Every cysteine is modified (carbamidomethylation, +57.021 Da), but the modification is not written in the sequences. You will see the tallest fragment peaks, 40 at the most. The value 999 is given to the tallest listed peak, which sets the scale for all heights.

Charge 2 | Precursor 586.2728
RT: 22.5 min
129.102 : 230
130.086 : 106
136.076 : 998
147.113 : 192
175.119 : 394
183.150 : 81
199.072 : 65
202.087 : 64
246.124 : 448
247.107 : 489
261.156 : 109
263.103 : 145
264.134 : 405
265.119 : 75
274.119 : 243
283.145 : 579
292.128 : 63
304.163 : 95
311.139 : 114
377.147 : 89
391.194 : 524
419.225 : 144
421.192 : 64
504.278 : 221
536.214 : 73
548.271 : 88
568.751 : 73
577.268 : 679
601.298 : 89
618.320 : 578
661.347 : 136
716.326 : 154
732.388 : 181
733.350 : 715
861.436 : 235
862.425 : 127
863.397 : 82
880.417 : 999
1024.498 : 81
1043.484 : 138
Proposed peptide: QYFDNISER, confident, 99%
Modifications: none
Elemental formula: C51H74N14O18
Calculated mass: 1170.5306 Da
Error: +0.4 ppm
Matched intensity: 65%
Observed mass: 1170.531 Da
Peak labels:
129.102 : 230 (n/a)
130.086 : 106 (n/a)
136.076 : 998 (Imm-Y)
147.113 : 192 (n/a)
175.119 : 394 (y1)
183.150 : 81 (n/a)
199.072 : 65 (n/a)
202.087 : 64 (n/a)
246.124 : 448 (n/a)
247.107 : 489 (n/a)
261.156 : 109 (n/a)
263.103 : 145 (internal FD)
264.134 : 405 (a2)
265.119 : 75 (n/a)
274.119 : 243 (b2-18)
283.145 : 579 (n/a)
292.128 : 63 (b2)
304.163 : 95 (y2)
311.139 : 114 (n/a)
377.147 : 89 (internal FDN)
391.194 : 524 (y3)
419.225 : 144 (n/a)
421.192 : 64 (b3-18)
504.278 : 221 (y4)
536.214 : 73 (b4-18)
548.271 : 88 (n/a)
568.751 : 73 (n/a)
577.268 : 679 (precursor-18^2)
601.298 : 89 (y5-17)
618.320 : 578 (y5)
661.347 : 136 (n/a)
716.326 : 154 (y6-17)
732.388 : 181 (n/a)
733.350 : 715 (y6)
861.436 : 235 (n/a)
862.425 : 127 (n/a)
863.397 : 82 (y7-17)
880.417 : 999 (y7)
1024.498 : 81 (n/a)
1043.484 : 138 (y8)
Looks chimeric with: FYEALESANK (2+), giving 147.113 (y1), 261.156 (y2), 311.139 (b2), 419.225 (y4), 548.271 (y5), 732.388 (y7), 861.436 (y8), 1024.498 (y9)

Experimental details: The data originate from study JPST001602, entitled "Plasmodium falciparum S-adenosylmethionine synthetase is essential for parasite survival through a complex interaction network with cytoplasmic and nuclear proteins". Conditions of this sample: organism: Plasmodium falciparum; strain: NF54; extract: streptavidin pull-down of biotinylated proteins; method: nanoLC-MS/MS Orbitrap Exploris 480 DDA positive mode. The protease used was trypsin. The technique used to fragment the peptides was HCD.